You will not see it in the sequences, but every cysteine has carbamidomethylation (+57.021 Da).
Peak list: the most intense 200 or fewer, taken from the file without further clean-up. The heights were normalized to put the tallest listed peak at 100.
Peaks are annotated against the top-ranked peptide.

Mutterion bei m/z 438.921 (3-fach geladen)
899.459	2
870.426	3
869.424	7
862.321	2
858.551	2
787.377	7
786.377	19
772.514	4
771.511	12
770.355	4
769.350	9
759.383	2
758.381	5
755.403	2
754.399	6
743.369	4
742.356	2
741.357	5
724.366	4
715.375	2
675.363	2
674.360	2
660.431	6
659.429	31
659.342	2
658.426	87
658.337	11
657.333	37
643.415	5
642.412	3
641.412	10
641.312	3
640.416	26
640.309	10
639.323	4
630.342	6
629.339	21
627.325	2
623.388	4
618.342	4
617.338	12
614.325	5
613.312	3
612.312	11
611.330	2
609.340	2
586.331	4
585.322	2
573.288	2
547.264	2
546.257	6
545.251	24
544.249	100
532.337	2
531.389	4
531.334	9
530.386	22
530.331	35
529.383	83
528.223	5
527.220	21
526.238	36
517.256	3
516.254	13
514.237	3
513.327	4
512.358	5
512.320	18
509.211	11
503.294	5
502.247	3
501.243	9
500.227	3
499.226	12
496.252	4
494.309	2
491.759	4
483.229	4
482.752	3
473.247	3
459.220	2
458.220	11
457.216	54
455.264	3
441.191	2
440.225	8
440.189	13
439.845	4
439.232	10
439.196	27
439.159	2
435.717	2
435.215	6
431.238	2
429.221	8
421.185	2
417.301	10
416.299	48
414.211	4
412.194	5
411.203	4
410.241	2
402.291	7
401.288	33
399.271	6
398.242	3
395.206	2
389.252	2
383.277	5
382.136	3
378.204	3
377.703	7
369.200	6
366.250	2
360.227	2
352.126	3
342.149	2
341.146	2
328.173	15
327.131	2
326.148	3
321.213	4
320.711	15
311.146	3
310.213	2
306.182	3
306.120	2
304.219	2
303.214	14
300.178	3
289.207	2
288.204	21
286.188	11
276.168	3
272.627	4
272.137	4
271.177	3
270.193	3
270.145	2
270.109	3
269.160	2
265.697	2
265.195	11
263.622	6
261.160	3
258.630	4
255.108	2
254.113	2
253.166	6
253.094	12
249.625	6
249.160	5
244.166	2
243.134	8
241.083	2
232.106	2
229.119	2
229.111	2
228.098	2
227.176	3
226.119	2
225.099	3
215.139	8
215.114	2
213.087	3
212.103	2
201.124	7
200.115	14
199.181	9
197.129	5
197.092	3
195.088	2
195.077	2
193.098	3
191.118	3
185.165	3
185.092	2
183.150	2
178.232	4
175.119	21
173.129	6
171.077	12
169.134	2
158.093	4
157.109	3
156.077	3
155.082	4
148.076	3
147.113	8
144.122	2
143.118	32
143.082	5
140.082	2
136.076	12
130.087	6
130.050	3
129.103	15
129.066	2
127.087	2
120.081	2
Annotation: b4 544.249, y5 658.426, y4 529.383, b3 457.216, y3 416.299, b5 657.333, b4-H2O 526.238, y5 isotope 659.429, y5-H2O 640.416, b4 isotope 545.251, y4 isotope 530.386, a5 629.339, b4-NH3 527.220, b6 786.377, internal-ELIR 512.320, b2 328.173, y5-H2O 2+ 320.711, y1-H2O 129.103, y2 303.214, b1 200.115, a4 516.254, y6 771.511, y4 2+ 265.195, y2-NH3 286.188, b3 isotope 458.220, b5 isotope 658.337, b5-NH3 640.309, y3 isotope 417.301, b6-NH3 769.350, internal-LI-CO 199.181, a3 429.221, y1 147.113, internal-LE-CO 215.139, internal-LE 243.134, b6 isotope 787.377, internal-SL 201.124, a5 isotope 630.342, y1-NH3 130.087, internal-SL-CO 173.129, y3-NH3 399.271, b4-H2O 2+ 263.622, y5 2nd isotope 660.431, b4 2nd isotope 546.257, y4-NH3 512.358, a6 758.381, b4-NH3 isotope 528.223, internal-LIR 383.277, y5-H2O 2+ isotope 321.213, y6 isotope 772.514, internal-ELIR isotope 513.327, b5-H2O 639.323, b4 2+ 272.627, y4 2nd isotope 531.389, b6-NH3 isotope 770.355, b2-NH3 311.146, a4 isotope 517.256, internal-LI 227.176, b5-NH3 isotope 641.312, internal-IR 270.193, b2-NH3 2+ 156.077, a2 300.178, a6 isotope 759.383, b5 2nd isotope 659.342, y4 2+ isotope 265.697, b3 2+ 229.111, b3 2nd isotope 459.220, b4 3rd isotope 547.264, b7 899.459, y2 isotope 304.219
Possible identities:
1. (carb)-RQESLELIRK [90%]
Modifications: carbamylation on the N-terminus | Monoisotopic mass: 1313.7415 Da | Intensity explained: 60% | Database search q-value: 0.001 | Precursor neutral mass: 1313.741 Da | Residues the ladder does not order: none

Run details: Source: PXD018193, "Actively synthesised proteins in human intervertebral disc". This one is from Homo sapiens. Disc explants cultured 7 days in hypoxia with Arg6/Lys4 SILAC medium; pulverised, GuHCl extraction, ethanol precipitation, TCEP/iodoacetamide, Trypsin/LysC digestion; nanoLC C18 50 cm, Orbitrap Fusion Lumos positive DDA HCD. Sample details: material: nucleus pulposus; clinical group: adolescent idiopathic scoliosis (young, non-degenerated); treatment: ex vivo explant culture with heavy arginine and lysine in hypoxia (1% oxygen); time: 7 days; medium: arginine- and lysine-free alpha-MEM with 10% dialysed FBS, Arg6 and Lys4. For digestion, trypsin was used. The peptide ions were fragmented by HCD; the mass spectrometer was Orbitrap Fusion Lumos.